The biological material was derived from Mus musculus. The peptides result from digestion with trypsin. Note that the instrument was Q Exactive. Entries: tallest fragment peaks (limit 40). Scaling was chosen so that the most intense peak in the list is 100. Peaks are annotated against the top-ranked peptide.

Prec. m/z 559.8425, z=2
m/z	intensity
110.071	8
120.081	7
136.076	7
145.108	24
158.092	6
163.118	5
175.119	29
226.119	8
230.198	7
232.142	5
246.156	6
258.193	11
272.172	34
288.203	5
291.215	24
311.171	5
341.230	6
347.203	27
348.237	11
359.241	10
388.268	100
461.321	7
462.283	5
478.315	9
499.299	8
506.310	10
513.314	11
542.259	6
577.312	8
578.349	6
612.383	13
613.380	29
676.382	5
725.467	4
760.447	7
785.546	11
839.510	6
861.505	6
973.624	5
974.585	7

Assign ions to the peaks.
291.22 y1 +K(itraq4), 388.27 y2 +P, 613.38 y4 +PQ, 760.45 y5 +F, 258.19 b1 +(itraq4)-L, 359.24 b2 +T, 506.31 b3 +F, 499.30 y3-NH3, 341.23 b2-H2O, 230.20 a1, 478.32 a3, 226.12 PQ internal, 120.08 F immonium, 145.11 whole tag

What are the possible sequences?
{"(itraq4)-LTFPQPK(itraq4)": "firm, 99%"}

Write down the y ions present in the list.
y1, y2, y4 and y5.

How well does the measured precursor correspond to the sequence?
Using the theoretical m/z of 559.8442, one obtains an error of -3.1 ppm.